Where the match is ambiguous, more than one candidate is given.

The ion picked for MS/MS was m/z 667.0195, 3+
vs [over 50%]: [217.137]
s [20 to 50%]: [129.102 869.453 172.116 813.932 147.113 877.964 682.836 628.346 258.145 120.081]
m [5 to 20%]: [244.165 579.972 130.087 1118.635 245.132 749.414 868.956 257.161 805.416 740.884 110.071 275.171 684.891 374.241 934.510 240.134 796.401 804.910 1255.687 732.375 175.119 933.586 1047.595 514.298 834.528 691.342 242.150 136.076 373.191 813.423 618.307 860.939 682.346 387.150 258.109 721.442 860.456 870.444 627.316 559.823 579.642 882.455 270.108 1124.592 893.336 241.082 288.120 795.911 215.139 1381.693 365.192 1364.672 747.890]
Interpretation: MLQEEIHAFRQLEVQK
Confidence in the match: 99%
PTMs: none; Mass error: +0.5 ppm; Matched intensity: 62%; Precursor neutral mass: 1998.037 Da; Order not fixed by the main ion series: F9-E13
Ions assigned:
- imm(H), 110.071
- imm(F), 120.081
- y1-H2O, 129.102
- y1-NH3, 130.087
- y1, 147.113
- a2, 217.137
- int LQ, 242.150
- b2, 245.132
- y2-H2O, 257.161
- int QE, 258.109
- y2-NH3, 258.145
- y2, 275.171
- b3, 373.191
- y3, 374.241
- int QEE, 387.150
- y9++, 559.823
- y10++, 628.346
- y11++, 684.891
- y12++, 749.414
- y13-NH3++, 805.416
- y13++, 813.932
- y14-H2O++, 868.956
- y14-NH3++, 869.453
- y14++, 877.964
- y15++, 934.510
- y8, 1047.595
- y9, 1118.635
- y10, 1255.687

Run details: Sample conditions: run type: standard. The method of fragmentation was HCD. Origin: chemical peptide synthesis.